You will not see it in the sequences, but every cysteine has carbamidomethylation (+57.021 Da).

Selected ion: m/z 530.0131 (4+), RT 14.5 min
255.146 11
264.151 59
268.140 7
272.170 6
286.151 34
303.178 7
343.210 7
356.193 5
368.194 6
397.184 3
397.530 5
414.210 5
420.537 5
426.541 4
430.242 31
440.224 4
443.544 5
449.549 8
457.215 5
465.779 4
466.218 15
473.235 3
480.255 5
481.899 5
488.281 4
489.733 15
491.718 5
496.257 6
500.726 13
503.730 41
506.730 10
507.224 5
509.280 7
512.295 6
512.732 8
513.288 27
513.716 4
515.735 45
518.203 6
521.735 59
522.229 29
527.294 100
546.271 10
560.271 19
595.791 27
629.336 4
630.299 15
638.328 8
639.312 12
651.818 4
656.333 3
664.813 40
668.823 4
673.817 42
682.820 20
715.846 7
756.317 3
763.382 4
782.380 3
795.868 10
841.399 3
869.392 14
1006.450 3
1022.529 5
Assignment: MRDDTHLHIASSPEPSAPR
Confidence: 0.90
Close rivals: none in contention
Backbone bonds with an ion: 13 of 18 | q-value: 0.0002 | From protein: Methyltransferase type 12 domain-containing protein (MXAN_4620, Q1D3I5) | Organism: Myxococcus xanthus | Order taken from the database: M1-D4, T5-H6, P18-R19
Annotated peaks: 527.294: y5+, 264.151: y5++, 673.817: b12-H2O++, 503.730: b8++, 430.242: y4+, 595.791: b10++, 682.820: b12++, 560.271: b9++, 630.299: b11-H2O++, 869.392: b7+, 639.312: b11++, 255.146: y2-NH3+, 795.868: b14++, 638.328: y6-H2O+, 509.280: y5-H2O+, 343.210: y3+, 272.170: y2+, 518.203: b4+, 368.194: y7-H2O++, 397.530: b10+++, 426.541: b11+++, 756.317: b6+, 656.333: y6+, 1006.450: b8+, 841.399: a7+

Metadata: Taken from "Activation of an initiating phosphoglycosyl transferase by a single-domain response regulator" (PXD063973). Sample species: Myxococcus xanthus DK 1622. Sample conditions: strain: DK1622 background; material: cells. enzyme=trypsin. The measurements used Orbitrap Exploris 480 as the mass spectrometer and HCD for fragmentation.